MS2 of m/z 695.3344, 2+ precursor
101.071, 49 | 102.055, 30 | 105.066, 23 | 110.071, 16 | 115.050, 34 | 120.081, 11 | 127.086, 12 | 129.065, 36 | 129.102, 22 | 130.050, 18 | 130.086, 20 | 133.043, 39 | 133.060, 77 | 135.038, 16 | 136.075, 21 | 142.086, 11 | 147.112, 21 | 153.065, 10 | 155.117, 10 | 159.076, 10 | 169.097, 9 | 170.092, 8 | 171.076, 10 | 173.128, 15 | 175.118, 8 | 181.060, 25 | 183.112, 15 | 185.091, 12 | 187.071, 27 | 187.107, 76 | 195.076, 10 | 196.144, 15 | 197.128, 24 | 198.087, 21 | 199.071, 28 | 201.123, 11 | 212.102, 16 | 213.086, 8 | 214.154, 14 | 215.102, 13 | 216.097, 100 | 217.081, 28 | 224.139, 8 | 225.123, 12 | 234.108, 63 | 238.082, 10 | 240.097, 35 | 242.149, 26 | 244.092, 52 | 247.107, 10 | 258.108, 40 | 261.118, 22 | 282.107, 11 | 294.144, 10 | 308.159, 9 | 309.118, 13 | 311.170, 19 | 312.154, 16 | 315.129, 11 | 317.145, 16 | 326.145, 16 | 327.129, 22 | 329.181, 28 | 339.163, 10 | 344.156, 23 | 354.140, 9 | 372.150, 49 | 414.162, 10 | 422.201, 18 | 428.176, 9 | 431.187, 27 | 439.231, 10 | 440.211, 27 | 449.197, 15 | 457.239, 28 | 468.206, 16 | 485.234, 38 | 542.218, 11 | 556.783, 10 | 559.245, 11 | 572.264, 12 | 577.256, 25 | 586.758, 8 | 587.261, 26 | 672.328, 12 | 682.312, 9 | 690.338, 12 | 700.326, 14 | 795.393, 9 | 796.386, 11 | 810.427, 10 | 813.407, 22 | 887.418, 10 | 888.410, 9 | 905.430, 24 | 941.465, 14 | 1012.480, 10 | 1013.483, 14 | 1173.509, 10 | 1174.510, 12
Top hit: GGEQISQIQSQTN
Certainty: 99%
Other possibilities: none
Mods: none | Chemical formula: C55H92N18O24 | Intensity explained: 45% | Residues the ladder does not order: S10-Q11
Peak labels: 133.060 [y1] | 234.108 [y2] | 449.197 [y4] | 577.256 [y5] | 690.338 [y6] | 905.430 [y8] | 115.050 [b2] | 244.092 [b3] | 372.150 [b4] | 485.234 [b5] | 572.264 [b6] | 700.326 [b7] | 813.407 [b8] | 941.465 [b9] | 217.081 [y2-NH3] | 344.156 [y3-H2O] | 431.187 [y4-H2O] | 559.245 [y5-H2O] | 672.328 [y6-H2O] | 887.418 [y8-H2O] | 888.410 [y8-NH3] | 354.140 [b4-H2O] | 468.206 [b5-NH3] | 682.312 [b7-H2O] | 795.393 [b8-H2O] | 796.386 [b8-NH3] | 216.097 [a3] | 457.239 [a5] | 311.170 [internal-QIS-H2O] | 315.129 [internal-GEQ] | 317.145 [internal-SQT] | 329.181 [internal-QIS] | 101.071 [imm Q] | 102.055 [imm E]

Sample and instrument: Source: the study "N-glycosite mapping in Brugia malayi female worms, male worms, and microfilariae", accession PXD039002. The biological material was derived from Brugia malayi. The sample: material: microfilariae; time: microfilariae; treatment: PNGase F deglycosylation in 18O water; extract: total tryptic peptides (no enrichment). For digestion, trypsin was used. The spectra come from Q Exactive, and fragmentation was by HCD.